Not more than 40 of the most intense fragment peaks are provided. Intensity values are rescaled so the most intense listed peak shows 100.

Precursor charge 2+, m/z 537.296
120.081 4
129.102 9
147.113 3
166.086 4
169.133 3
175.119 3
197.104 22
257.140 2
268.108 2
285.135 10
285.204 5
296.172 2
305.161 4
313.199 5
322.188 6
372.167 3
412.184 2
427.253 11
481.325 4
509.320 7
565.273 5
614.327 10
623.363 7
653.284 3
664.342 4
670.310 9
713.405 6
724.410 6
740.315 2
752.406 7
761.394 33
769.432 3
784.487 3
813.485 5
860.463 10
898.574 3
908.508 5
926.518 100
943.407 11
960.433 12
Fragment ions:
F immonium 120.08
y1+ 166.09
b2-NH3+ 197.10
a3+ 285.20
b3-NH3+ 296.17
y2-NH3+ 305.16
b3+ 313.20
y2+ 322.19
a5+ 481.33
b5+ 509.32
y4+ 565.27
b6+ 623.36
y5+ 664.34
a7+ 724.41
b7+ 752.41
y6+ 761.39
y7+ 860.46
b8+ 908.51
Top candidate: GRVPVNERF
Certainty: very high
Mods: none | Chemical formula: C47H76N16O13 | Theoretical neutral mass: 1072.5778 Da | Bonds covered: 7 of 8 | Source protein: Dihydrolipoyl dehydrogenase, mitochondrial (dld-1, O17953) | Residues: 320-328 | Observed mass: 1072.577 Da | Order not fixed by the main ion series: G1-R2

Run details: The sample was sourced from Caenorhabditis elegans. Sample conditions: strain: syp-4::ha(ie29); gfp::cosa-1(meIs8); genotype: HA-tagged SYP-4, GFP-tagged COSA-1; material: meiotic nuclei from germline; time: young adult (48 hours after L1); medium: peptone-enriched nematode growth medium with E. coli OP50; treatment: bait: anti-HA antibody (SYP-4::HA); extract: anti-HA immunoprecipitation, in-gel digestion. The digesting enzyme was chymotrypsin.